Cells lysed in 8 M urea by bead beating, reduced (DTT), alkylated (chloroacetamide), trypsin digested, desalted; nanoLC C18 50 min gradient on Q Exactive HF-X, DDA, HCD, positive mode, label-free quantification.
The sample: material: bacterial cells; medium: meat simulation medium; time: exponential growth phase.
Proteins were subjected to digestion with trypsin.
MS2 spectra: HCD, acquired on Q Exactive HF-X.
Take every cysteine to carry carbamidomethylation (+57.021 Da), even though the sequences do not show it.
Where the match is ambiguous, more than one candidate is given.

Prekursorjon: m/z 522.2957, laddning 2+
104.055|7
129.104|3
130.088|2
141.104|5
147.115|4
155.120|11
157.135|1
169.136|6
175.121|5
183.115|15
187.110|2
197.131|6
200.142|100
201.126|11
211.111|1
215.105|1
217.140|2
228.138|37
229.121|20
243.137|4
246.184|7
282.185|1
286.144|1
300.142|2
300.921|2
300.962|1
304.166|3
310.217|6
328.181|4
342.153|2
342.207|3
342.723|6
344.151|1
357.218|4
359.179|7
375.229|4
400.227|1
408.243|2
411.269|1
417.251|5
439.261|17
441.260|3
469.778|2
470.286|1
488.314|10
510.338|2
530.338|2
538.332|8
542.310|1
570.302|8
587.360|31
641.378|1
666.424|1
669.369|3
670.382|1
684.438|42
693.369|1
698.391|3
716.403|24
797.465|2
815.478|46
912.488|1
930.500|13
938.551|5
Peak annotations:
175.121  y1 +R
304.166  y2 +E
417.251  y3 +I
530.338  y4 +L
587.360  y5 +G
716.403  y6 +E
815.478  y7 +V
408.243  y7++
930.500  y8 +D
229.121  b2 +LD
400.227  y3-NH3
698.391  y6-H2O
797.465  y7-H2O
912.488  y8-H2O
211.111  b2-H2O
201.126  a2
286.144  internal-VEG
344.151  internal-DVE
Assignment: LDVEGLIER
Match confidence: 0.99
Modified residues: none; Molecular formula: C45H78N12O16; Precursor mass error: +10.5 ppm; Matched intensity: 32%; Bonds covered: 8 of 8; Protein match: Probable tRNA sulfurtransferase (thiI, A0AAW8R8J1); Organism: Carnobacterium divergens